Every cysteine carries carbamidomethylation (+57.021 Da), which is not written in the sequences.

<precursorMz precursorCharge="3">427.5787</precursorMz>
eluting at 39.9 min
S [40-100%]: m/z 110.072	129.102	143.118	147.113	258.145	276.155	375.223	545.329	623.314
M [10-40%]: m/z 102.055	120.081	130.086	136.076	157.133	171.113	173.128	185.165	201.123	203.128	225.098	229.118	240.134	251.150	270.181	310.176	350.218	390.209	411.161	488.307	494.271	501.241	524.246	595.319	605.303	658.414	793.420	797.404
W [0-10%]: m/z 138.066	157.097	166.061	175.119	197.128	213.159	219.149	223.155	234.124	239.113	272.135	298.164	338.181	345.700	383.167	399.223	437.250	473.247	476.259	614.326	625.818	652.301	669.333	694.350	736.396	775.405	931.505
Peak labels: immonium E at 102.055; immonium H at 110.072; y1-18 at 129.102; y1-17 at 130.086; internal LG-28 at 143.118; y1 at 147.113; internal LG at 171.113; a2 at 185.165; internal VE-28 at 201.123; b2 at 213.159; internal LH-28 at 223.155; internal HS at 225.098; internal VE at 229.118; internal LH at 251.150; y2-18 at 258.145; internal GIV at 270.181; y2 at 276.155; internal LHS at 338.181; b3 at 350.218; y3 at 375.223; internal GIVE at 399.223; internal HSGE at 411.161; b4 at 437.250; b5-18 at 476.259; y4 at 488.307; b5 at 494.271; y5 at 545.329; a6 at 595.319; b6-18 at 605.303; b6 at 623.314; y6 at 658.414; b7 at 736.396; b8-18 at 775.405; b8 at 793.420; y9 at 931.505
Assignment: VLHSGELGIVEK - 0.99
Bond coverage: 10 of 11
From protein: 3'(2'),5'-bisphosphate nucleotidase 1 (bpnt1, A0A8C4IBN7)
Location: 29-40
Taxon: Dicentrarchus labrax

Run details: Sample organism: Dicentrarchus labrax. Recorded for this sample: material: liver; time: 85 days of feeding. For digestion, trypsin was used. MS/MS acquired on Q Exactive.